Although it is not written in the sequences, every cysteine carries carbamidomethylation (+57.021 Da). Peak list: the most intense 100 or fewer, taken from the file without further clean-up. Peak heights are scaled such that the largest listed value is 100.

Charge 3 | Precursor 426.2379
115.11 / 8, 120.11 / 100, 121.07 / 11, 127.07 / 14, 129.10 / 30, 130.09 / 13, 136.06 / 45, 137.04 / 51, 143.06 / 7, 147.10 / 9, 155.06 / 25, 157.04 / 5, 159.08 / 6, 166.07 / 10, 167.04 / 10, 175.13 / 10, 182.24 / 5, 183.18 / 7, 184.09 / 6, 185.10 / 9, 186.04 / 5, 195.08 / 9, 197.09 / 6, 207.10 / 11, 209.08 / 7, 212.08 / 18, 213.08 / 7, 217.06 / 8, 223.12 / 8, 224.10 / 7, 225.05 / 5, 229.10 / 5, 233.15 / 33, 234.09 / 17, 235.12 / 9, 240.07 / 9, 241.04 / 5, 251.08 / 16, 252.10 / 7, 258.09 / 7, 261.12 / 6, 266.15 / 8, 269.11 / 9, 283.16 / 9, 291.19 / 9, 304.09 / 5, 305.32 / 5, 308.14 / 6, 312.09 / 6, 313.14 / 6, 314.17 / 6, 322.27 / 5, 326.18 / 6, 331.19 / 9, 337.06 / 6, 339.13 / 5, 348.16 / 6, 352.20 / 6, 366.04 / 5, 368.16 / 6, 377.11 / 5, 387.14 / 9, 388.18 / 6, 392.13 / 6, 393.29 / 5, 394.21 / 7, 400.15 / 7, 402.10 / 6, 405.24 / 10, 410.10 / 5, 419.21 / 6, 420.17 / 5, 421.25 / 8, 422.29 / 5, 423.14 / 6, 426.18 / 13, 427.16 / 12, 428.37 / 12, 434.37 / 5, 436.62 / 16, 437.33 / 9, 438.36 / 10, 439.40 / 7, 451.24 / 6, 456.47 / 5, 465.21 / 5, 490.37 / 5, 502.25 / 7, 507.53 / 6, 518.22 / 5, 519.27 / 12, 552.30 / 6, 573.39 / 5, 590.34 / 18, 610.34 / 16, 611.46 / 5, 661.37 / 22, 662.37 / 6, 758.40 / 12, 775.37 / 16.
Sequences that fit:
  LFSGPNAANNK(+8.01)K(+8.01) (0.99)
Mods: a heavy SILAC label on K11 and a heavy SILAC label on K12
Intensity explained: 35%
Bond coverage: 9 of 11
Organism: Homo sapiens
Residues whose order the peaks leave open: L1-F2, G4-P5
Peak identities:
* 120.11 = imm(F)
* 137.04 = y1-H2O+
* 155.06 = y1+
* 233.15 = a2+
* 261.12 = b2+
* 291.19 = y2+
* 331.19 = y6++
* 348.16 = b3+
* 387.14 = b4-H2O+ or y3-H2O+
* 405.24 = y3+
* 436.62 = y8++ or b9++
* 465.21 = y9++
* 519.27 = y4+
* 590.34 = y5+
* 661.37 = y6+
* 662.37 = y6+ 13C
* 758.40 = b8+
* 775.37 = y7+

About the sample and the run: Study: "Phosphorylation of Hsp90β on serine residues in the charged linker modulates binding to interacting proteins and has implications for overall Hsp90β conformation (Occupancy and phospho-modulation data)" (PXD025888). Organism of origin: Homo sapiens. The spectra were recorded on Orbitrap Fusion. Fragments were measured at unit resolution, so match them within 0.5 m/z.